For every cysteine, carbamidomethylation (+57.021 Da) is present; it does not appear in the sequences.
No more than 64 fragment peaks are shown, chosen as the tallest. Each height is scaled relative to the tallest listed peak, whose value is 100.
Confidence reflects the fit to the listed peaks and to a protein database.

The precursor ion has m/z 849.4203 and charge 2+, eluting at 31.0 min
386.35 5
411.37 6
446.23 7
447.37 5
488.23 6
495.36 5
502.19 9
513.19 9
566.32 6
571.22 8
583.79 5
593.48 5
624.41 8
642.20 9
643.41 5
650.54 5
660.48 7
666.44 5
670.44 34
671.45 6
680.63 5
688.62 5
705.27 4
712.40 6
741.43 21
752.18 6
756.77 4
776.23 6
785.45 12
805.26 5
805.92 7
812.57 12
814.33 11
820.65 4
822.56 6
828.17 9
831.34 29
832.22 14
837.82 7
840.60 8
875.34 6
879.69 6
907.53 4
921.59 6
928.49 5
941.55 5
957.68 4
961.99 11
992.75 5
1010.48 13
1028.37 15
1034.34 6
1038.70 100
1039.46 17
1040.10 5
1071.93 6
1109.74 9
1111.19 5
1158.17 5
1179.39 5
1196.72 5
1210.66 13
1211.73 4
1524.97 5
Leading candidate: (+42.01)-SKTETAPEAAPAPTER (0.60); or SK(+42.01)TETAPEAAPAPTER (0.40)
Positional isomers that this scan does not fully resolve.
Taxon: Trypanosoma brucei
Precursor neutral mass: 1696.826 Da
Explained peaks for the first candidate:
386.35 5 unknown
411.37 6 unknown
446.23 7 unknown
447.37 5 unknown
488.23 6 b4
495.36 5 unknown
502.19 9 y4
513.19 9 unknown
566.32 6 unknown
571.22 8 b5-H2O
583.79 5 unknown
593.48 5 unknown
624.41 8 unknown
642.20 9 b6-H2O
643.41 5 unknown
650.54 5 unknown
660.48 7 b6
666.44 5 unknown
670.44 34 y6
671.45 6 y6+i
680.63 5 unknown
688.62 5 unknown
705.27 4 unknown
712.40 6 unknown
741.43 21 y7
752.18 6 unknown
756.77 4 unknown
776.23 6 unknown
785.45 12 unknown
805.26 5 unknown
805.92 7 unknown
812.57 12 y8
814.33 11 unknown
820.65 4 unknown
822.56 6 unknown
828.17 9 unknown
831.34 29 unknown
832.22 14 unknown
837.82 7 unknown
840.60 8 precursor-H2O²⁺
875.34 6 unknown
879.69 6 unknown
907.53 4 unknown
921.59 6 unknown
928.49 5 unknown
941.55 5 y9
957.68 4 b9
961.99 11 unknown
992.75 5 unknown
1010.48 13 b10-H2O
1028.37 15 b10
1034.34 6 unknown
1038.70 100 y10
1039.46 17 unknown
1040.10 5 unknown
1071.93 6 unknown
1109.74 9 y11
1111.19 5 unknown
1158.17 5 unknown
1179.39 5 unknown
1196.72 5 b12
1210.66 13 y12
1211.73 4 y12+i
1524.97 5 unknown

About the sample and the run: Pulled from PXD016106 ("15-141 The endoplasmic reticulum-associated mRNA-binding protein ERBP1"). The sample was obtained from Trypanosoma brucei. Sample details: material: bloodstream-form cells, affinity-purified protein complexes; extract: tandem affinity purification eluate. The protein sample was treated with trypsin for digestion. Instrument: LTQ Orbitrap (fragmentation by CID). Low-resolution MS/MS; allow 0.5 m/z on fragment masses.